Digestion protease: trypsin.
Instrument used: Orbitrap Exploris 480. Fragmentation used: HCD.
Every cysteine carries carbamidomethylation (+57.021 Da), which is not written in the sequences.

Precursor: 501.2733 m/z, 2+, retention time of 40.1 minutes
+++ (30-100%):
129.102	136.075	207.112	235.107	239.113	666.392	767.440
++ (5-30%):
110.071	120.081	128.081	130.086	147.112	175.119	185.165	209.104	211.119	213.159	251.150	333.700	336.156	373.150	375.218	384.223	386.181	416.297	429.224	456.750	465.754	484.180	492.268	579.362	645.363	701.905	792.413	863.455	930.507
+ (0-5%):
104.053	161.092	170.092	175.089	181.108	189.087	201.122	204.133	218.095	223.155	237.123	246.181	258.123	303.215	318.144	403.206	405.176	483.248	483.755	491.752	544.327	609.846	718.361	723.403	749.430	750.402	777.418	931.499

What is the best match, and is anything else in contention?
AYTSYLKR (0.99)

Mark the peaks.
136.075 = imm. Y | 161.092 = internal TS-CO | 175.119 = y1 | 189.087 = internal TS | 207.112 = a2 | 235.107 = b2 | 303.215 = y2 | 318.144 = b3-H2O | 333.700 = y5++ | 336.156 = b3 | 375.218 = y6-H2O++ | 384.223 = y6++ | 405.176 = b4-H2O | 416.297 = y3 | 456.750 = y7-H2O++ | 465.754 = y7++ | 492.268 = p-H2O++ | 579.362 = y4 | 666.392 = y5 | 749.430 = y6-H2O | 767.440 = y6 | 930.507 = y7

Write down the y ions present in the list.
y1, y2, y3, y4, y5, y6 and y7.